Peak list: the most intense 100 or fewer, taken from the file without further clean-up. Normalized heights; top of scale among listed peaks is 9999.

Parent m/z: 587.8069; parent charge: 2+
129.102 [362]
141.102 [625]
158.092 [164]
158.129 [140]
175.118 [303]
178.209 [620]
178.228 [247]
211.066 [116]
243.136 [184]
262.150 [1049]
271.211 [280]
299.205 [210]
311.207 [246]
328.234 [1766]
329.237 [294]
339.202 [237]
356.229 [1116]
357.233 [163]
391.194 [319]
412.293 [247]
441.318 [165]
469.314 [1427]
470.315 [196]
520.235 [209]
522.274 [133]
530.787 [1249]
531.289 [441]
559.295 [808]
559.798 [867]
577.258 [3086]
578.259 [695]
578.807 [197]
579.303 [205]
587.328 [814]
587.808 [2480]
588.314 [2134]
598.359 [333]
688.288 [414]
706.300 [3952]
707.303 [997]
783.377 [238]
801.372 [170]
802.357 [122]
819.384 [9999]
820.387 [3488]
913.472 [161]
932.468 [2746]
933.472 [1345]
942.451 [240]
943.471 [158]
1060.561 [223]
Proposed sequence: K(gg)LLEGEESR
Certainty: almost certain, 99%
Next best: none
Modifications: a diglycine remnant of ubiquitin on K1; Molecular formula: C48H83N15O19; Precursor mass error: +0.2 ppm; Backbone bonds with an ion: 8 of 8; Neutral mass: 1173.599 Da
Assignments: 158.092 [y1-NH3] | 175.118 [y1] | 243.136 [int. LE] | 262.150 [y2] | 328.234 [a2] | 329.237 [a2 iso1] | 339.202 [b2-NH3] | 356.229 [b2] | 357.233 [b2 iso1] | 391.194 [y3] | 441.318 [a3] | 469.314 [b3] | 470.315 [b3 iso1] | 520.235 [y4] | 577.258 [y5] | 578.259 [y5 iso1] | 578.807 [p-H2O++] | 579.303 [p-H2O++ iso1] | 587.808 [p++] | 588.314 [p++ iso1] | 598.359 [b4] | 688.288 [y6-H2O] | 706.300 [y6] | 707.303 [y6 iso1] | 801.372 [y7-H2O] | 802.357 [y7-NH3] | 819.384 [y7] | 820.387 [y7 iso1] | 913.472 [b7] | 932.468 [y8] | 933.472 [y8 iso1]

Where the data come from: Sample from Homo sapiens. HEK293T lysates trypsin-digested; K-ε-GG ubiquitin remnant peptides enriched (PTMScan kit); EASY-nLC 1200 C18 120-min gradient; Orbitrap Fusion Lumos DDA, HCD 30%. Sample conditions: strain: HEK293T; material: cells; genotype: mysterin RZ finger mutant (H4509A) overexpression; extract: K-ε-GG ubiquitin remnant peptide enrichment. Digestion protease: trypsin. Spectra from Orbitrap Fusion Lumos, fragmentation method HCD.